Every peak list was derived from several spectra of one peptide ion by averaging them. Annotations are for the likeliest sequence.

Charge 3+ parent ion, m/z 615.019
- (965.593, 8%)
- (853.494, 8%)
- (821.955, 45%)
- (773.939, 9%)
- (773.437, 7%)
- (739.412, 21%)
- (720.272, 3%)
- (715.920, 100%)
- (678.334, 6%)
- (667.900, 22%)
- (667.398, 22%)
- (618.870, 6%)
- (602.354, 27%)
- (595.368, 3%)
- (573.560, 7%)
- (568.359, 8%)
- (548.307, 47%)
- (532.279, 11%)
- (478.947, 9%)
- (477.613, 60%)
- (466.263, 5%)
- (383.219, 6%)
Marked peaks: 466.26 internal PPTAV; 548.31 y(16)^3; 568.36 y(11)^2; 595.37 internal PTAVLL; 602.35 y(6); 618.87 y(12)^2; 667.40 y(13)^2; 667.90 y(13)^2 isotope; 715.92 y(14)^2; 739.41 y(7); 773.44 y(15)^2; 773.94 y(15)^2 isotope; 821.96 y(16)^2; 965.59 y(9)
Candidate: SIPDPPTAVLLHGILGSR 0.99
Formula: C83H139N23O24
Monoisotopic mass: 1842.0363 Da
Matched intensity: 75%
Bond coverage: 9 of 17
Order taken from the database: S1-I2, A8-V9, G13-R18

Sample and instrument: Source species: Zea mays. Fragmentation was carried out by CID.